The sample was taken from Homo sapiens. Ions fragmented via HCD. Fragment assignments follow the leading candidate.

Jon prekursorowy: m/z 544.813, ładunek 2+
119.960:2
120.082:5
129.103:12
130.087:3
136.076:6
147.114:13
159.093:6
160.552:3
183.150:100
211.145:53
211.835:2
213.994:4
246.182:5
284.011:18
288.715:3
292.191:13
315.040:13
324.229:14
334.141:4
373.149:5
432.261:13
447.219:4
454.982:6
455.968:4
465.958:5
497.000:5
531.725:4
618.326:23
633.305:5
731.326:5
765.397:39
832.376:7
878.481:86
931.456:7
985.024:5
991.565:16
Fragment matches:
  120.082 imm(F)
  129.103 y1-H2O+
  130.087 y1-NH3+
  147.114 y1+
  159.093 imm(W)
  183.150 a2+
  211.145 b2+
  246.182 y2+
  324.229 b3+
  334.141 internal FGE
  373.149 internal GEW
  432.261 y3+
  618.326 y5+
  765.397 y6+
  878.481 y7+
  991.565 y8+
Suggested sequence: PILFGEWVK
Estimated probability: 0.99
Monoisotopic mass: 1087.6066 Da | Share of listed intensity explained: 77% | Backbone bonds with an ion: 7 of 8 | Protein match: Ketimine reductase mu-crystallin (CRYM, Q14894) | Protein positions: 210-218 | Observed mass: 1087.611 Da | Order taken from the database: G5-E6